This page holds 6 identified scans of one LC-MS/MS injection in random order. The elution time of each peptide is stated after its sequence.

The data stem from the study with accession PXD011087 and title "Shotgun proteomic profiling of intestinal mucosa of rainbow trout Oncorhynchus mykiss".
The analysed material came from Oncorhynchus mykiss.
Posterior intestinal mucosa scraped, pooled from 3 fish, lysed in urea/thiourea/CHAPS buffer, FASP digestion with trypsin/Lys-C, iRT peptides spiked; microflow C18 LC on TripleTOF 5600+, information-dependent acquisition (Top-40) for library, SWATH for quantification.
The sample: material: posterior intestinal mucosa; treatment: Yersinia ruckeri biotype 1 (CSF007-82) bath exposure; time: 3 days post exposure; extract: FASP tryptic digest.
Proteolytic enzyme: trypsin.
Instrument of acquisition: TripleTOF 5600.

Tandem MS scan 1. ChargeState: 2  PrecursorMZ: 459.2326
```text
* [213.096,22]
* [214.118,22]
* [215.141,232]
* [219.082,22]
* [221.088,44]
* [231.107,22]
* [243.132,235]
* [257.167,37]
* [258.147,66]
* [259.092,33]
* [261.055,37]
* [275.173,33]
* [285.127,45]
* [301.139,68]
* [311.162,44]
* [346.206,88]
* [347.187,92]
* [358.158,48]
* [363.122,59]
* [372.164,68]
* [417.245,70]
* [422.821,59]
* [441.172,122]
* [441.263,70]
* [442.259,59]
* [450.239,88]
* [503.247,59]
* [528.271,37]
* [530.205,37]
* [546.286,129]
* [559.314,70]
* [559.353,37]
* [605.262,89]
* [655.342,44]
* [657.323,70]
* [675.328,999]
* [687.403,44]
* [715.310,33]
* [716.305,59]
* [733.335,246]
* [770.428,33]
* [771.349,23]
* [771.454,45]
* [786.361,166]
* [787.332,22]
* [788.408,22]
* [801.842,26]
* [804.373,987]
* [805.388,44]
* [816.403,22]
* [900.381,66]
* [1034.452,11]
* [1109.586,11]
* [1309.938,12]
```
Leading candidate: IEEEAAQK [99%]
Interpreted peaks: 275.17 y2 | 346.21 y3 | 417.25 y4 | 546.29 y5 | 675.33 y6 | 804.37 y7 | 243.13 b2 | 771.35 b7 | 258.15 y2-NH3 | 528.27 y5-H2O | 657.32 y6-H2O | 786.36 y7-H2O | 787.33 y7-NH3 | 215.14 a2 | 259.09 EE internal
Retention time: 11.8 min

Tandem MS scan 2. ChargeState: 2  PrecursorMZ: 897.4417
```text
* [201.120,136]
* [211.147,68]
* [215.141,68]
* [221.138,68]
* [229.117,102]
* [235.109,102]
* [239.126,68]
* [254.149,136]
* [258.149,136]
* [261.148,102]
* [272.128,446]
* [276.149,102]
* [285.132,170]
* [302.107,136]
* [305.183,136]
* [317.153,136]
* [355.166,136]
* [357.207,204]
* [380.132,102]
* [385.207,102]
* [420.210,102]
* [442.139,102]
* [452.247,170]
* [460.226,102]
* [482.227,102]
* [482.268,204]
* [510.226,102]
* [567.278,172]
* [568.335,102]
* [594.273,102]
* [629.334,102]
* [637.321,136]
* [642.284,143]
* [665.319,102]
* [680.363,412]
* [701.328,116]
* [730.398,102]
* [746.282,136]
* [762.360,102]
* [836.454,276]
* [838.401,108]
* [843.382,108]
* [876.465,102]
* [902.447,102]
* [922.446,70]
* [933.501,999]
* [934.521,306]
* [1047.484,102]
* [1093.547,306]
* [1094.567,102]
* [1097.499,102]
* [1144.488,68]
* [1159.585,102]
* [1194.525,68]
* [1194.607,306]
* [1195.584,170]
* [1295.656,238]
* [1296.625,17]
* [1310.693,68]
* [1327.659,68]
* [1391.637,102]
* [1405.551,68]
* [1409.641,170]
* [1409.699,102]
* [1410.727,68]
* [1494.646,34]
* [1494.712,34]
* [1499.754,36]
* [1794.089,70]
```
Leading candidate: VGDINTTC[+57.0215]PGVLDFTGK [99%]
Interpreted peaks: 305.18 y3 | 452.25 y4 | 567.28 y5 | 680.36 y6 | 836.45 y8 | 933.50 y9 | 1093.55 y10 | 1409.70 y13 | 272.13 b3 | 385.21 b4 | 1391.64 y13-H2O | 482.23 b5-NH3 | 843.38 b8-H2O | 1097.50 b11-NH3 | 254.15 PGV internal | 629.33 PGVLDF internal
Retention time: 60.2 min

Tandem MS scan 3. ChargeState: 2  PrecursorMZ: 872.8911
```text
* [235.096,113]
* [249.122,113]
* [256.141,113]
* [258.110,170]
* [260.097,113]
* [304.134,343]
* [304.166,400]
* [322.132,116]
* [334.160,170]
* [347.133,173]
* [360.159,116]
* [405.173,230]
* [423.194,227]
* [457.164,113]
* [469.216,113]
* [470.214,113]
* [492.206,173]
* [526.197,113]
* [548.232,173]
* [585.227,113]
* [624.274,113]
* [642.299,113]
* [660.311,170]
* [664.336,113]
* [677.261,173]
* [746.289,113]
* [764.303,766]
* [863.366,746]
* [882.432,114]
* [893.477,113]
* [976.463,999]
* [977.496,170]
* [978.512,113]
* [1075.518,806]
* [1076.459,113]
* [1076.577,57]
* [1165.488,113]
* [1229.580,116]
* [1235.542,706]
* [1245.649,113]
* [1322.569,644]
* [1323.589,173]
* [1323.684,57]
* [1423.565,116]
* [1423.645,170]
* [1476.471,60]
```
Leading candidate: SSFTSC[+57.0215]VLVSEEDER [99%]
Interpreted peaks: 304.17 y2 | 548.23 y4 | 677.26 y5 | 764.30 y6 | 863.37 y7 | 976.46 y8 | 1075.52 y9 | 1235.54 y10 | 1322.57 y11 | 1423.65 y12 | 423.19 b4 | 746.29 y6-H2O | 304.13 b3-H2O | 405.17 b4-H2O | 492.21 b5-H2O | 249.12 FT internal
Retention time: 50.8 min

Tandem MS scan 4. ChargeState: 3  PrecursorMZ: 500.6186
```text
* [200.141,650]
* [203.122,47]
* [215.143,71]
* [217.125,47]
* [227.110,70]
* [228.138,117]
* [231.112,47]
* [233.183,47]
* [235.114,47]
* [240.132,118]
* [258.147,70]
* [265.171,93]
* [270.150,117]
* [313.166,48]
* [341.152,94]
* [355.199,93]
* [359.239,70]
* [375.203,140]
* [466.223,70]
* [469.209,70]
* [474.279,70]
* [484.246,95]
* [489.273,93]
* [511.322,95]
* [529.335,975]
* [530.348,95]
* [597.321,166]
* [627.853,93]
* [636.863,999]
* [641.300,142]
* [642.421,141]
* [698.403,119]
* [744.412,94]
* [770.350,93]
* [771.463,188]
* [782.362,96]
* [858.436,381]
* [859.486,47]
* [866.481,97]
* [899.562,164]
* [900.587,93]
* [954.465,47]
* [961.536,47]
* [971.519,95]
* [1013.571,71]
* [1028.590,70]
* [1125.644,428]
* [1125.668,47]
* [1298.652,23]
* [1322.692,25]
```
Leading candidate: NLFPEKEIPATLK [99%]
Interpreted peaks: 529.34 y5 | 265.17 y5^2 | 642.42 y6 | 771.46 y7 | 899.56 y8 | 1028.59 y9 | 1125.64 y10 | 636.86 y11^2 | 228.14 b2 | 375.20 b3 | 858.44 b7 | 971.52 b8 | 511.32 y5-H2O | 627.85 y11-H2O^2 | 200.14 a2 | 240.13 EK-H2O internal | 258.15 EK internal | 355.20 PEK internal | 597.32 PEKEI internal
Retention time: 53.9 min

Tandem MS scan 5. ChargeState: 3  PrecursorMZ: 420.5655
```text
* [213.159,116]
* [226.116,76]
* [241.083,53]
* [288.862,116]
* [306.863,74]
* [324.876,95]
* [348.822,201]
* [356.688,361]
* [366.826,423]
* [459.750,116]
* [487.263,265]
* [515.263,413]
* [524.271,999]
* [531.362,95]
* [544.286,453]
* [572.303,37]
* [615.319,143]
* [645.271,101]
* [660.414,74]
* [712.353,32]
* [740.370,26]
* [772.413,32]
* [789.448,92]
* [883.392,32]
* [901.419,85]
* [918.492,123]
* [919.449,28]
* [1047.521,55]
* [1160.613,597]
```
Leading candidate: VIEEEEKQKK [99%]
Interpreted peaks: 531.36 y4 | 660.41 y5 | 789.45 y6 | 918.49 y7 | 459.75 y7^2 | 1047.52 y8 | 524.27 y8^2 | 1160.61 y9 | 213.16 b2 | 772.41 y6-NH3 | 515.26 y8-H2O^2 | 572.30 y9-NH3^2
Retention time: 8.8 min

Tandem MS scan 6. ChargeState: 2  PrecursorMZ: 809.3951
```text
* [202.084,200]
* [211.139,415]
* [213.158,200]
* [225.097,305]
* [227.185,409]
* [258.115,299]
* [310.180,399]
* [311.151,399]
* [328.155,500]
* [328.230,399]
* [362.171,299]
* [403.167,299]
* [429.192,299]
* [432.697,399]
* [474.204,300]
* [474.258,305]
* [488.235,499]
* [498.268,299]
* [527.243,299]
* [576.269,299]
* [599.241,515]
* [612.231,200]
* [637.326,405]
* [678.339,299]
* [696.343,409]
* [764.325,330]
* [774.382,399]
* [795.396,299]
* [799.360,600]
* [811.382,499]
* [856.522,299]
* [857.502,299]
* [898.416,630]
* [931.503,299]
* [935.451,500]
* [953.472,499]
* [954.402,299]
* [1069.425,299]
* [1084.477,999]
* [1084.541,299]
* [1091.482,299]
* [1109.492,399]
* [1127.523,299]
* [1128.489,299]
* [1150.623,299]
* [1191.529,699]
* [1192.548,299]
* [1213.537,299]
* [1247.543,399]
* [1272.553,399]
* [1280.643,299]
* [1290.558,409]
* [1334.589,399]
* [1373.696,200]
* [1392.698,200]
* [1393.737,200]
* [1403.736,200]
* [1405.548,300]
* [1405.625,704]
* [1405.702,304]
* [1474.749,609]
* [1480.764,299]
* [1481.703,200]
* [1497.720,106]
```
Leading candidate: VLASYWVGEDSTYK [99%]
Interpreted peaks: 310.18 y2 | 799.36 y7 | 898.42 y8 | 1084.48 y9 | 1247.54 y10 | 1334.59 y11 | 1405.63 y12 | 213.16 b2
Retention time: 58.3 min